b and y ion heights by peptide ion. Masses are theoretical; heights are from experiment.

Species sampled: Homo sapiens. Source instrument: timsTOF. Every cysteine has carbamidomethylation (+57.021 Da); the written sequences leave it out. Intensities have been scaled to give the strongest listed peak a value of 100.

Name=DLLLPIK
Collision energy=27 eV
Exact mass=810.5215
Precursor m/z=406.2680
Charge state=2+
mass/charge,Abund,Annotation
696.502,45,y6
583.418,58,y5
470.334,58,y4
357.250,100,y3
342.202,50,b3
260.197,33,y2
//

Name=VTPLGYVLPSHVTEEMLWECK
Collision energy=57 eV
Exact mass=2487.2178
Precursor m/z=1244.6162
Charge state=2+
mass/charge,Abund,Annotation
1645.735,35,y13
1225.523,75,y9
1124.475,23,y8
843.497,91,b8
730.413,100,b7
631.345,29,b6
622.265,70,y4
468.282,89,b5
436.186,63,y3
307.143,27,y2
//

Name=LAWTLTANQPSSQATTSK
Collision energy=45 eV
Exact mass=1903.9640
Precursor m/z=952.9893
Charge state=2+
mass/charge,Abund,Annotation
1320.639,27,y13
1219.591,20,y12
1148.554,42,y11
1034.511,42,y10
999.526,26,b9
906.453,100,y9
871.467,30,b8
757.424,36,b7
722.368,29,y7
686.387,29,b6
635.336,4,y6
585.340,26,b5
472.255,22,b4
371.208,21,b3
335.193,15,y3
//

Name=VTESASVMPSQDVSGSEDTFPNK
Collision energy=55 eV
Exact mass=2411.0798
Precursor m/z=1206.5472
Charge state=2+
mass/charge,Abund,Annotation
805.376,58,b8
674.336,8,b7
505.277,57,y4
488.235,100,b5
417.198,81,b4
//

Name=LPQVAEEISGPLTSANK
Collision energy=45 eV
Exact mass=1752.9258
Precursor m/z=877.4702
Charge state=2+
mass/charge,Abund,Annotation
1415.738,29,y14
1316.669,29,y13
1245.632,18,y12
1234.668,42,b12
1116.589,42,y11
987.547,60,y10
880.477,53,b8
874.463,61,y9
787.431,47,y8
767.393,40,b7
730.409,6,y7
638.351,33,b6
633.357,100,y6
520.273,94,y5
438.271,65,b4
419.225,52,y4
339.203,35,b3
332.193,30,y3
//

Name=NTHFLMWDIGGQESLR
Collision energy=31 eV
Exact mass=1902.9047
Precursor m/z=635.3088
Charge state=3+
mass/charge,Abund,Annotation
1158.540,21,b9
1045.456,38,b8
974.490,55,y9
930.429,37,b7
859.463,63,y8
746.379,100,y7
744.350,40,b6
689.358,77,y6
632.336,54,y5
613.309,62,b5
504.278,92,y4
500.225,53,b4
430.235,86,y8++
//

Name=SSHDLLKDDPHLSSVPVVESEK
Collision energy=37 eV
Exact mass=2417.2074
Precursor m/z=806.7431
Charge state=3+
mass/charge,Abund,Annotation
1173.636,15,y11
1108.527,12,b10
1060.552,34,y10
1054.050,23,y19++
1011.474,91,b9
973.520,22,y9
964.000,44,b18++
939.994,26,y17++
914.465,4,b17++
896.447,35,b8
886.488,5,y8
883.452,43,y16++
819.404,36,y15++
787.420,18,y7
781.420,19,b7
766.871,19,b14++
761.891,26,y14++
723.355,38,b13++
704.378,100,y13++
690.367,18,y6
679.839,34,b12++
655.851,30,y12++
653.325,23,b6
623.297,34,b11++
540.241,22,b5
492.230,13,y4
427.157,35,b4
//

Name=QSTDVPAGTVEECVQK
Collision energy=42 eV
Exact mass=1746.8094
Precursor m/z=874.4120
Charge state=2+
mass/charge,Abund,Annotation
1217.583,51,y11
1120.530,52,y10
1049.493,55,y9
857.400,88,b9
792.356,86,y6
663.313,100,y5
628.294,41,b6
531.241,64,b5
432.173,84,b4
//

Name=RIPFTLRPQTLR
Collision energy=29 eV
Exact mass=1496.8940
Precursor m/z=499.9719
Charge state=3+
mass/charge,Abund,Annotation
671.404,34,y11++
662.398,60,b11++
615.361,65,b5
614.862,40,y10++
614.362,33,y5
605.856,100,b10++
566.335,54,y9++
517.309,47,y4
514.314,70,b4
442.277,77,y7++
389.251,21,y3
307.685,40,y5++
270.192,71,b2
//

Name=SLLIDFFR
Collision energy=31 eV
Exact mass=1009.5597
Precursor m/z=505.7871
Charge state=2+
mass/charge,Abund,Annotation
923.535,20,y7
810.451,91,y6
697.367,67,y5
584.283,100,y4
469.256,90,y3
322.187,24,y2
314.207,12,b3
//

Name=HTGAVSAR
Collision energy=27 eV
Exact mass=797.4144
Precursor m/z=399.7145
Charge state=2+
mass/charge,Abund,Annotation
661.363,90,y7
560.315,60,y6
553.273,66,b6
466.241,100,b5
432.257,60,y4
367.172,31,b4
//

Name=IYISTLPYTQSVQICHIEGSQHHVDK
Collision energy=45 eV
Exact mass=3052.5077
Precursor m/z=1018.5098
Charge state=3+
mass/charge,Abund,Annotation
1559.738,31,y13
1389.187,47,y24++
1332.645,65,y23++
1182.063,36,y20++
1052.005,64,y18++
1001.482,52,y17++
893.936,41,y15++
723.831,68,y12++
691.403,25,b6
643.815,7,y11++
635.326,55,y5
578.318,41,b5
498.267,20,y4
477.271,45,b4
390.239,51,b3
277.155,100,b2
//